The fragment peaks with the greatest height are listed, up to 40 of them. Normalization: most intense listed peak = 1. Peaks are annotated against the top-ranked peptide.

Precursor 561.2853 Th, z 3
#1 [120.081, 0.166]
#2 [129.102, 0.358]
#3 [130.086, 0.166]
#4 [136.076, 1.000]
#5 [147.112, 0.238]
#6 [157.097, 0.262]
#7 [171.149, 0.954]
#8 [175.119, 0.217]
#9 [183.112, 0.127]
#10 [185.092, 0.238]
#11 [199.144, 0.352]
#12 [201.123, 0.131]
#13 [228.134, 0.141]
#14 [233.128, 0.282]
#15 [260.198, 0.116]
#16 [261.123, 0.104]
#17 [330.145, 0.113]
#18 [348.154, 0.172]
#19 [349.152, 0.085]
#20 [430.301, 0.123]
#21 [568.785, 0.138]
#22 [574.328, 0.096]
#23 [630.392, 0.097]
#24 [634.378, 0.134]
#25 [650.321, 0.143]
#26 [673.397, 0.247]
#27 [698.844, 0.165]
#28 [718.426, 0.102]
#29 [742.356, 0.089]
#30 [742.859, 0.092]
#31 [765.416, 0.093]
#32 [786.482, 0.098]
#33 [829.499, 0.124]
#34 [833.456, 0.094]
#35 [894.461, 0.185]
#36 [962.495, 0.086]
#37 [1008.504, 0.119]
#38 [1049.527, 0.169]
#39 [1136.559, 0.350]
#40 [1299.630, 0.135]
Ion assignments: 129.102 [y1-H2O], 130.086 [y1-NH3], 136.076 [Imm-Y], 147.112 [y1], 157.097 [internal SP-CO], 171.149 [a2], 185.092 [internal SP], 199.144 [b2], 233.128 [internal PY-CO], 260.198 [y2], 261.123 [internal PY], 330.145 [internal SPY-H2O], 348.154 [internal SPY], 430.301 [y4], 568.785 [y10^2], 650.321 [y11^2], 698.844 [y12^2], 718.426 [y6], 742.356 [y13^2], 742.859 [y13^2 13C], 833.456 [y7], 962.495 [y8], 1049.527 [y9], 1136.559 [y10], 1299.630 [y11]
Peptide call: VVSPYSSEDC[Carbamidomethyl]KGLLK
Certainty: 0.99
PTMs: carbamidomethylation on C10 | Calculated mass: 1680.8393 Da | Error: -3.1 ppm | Backbone bonds with an ion: 11 of 14 | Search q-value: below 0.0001 | Organism: Dreissena polymorpha | Observed mass: 1680.834 Da | Order not shown by the fragments: C10-K11, G12-L13

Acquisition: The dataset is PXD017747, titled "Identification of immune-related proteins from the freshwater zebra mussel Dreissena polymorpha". The analysed material came from Dreissena polymorpha. Digestion was done with trypsin. The peptides were measured on Q Exactive HF.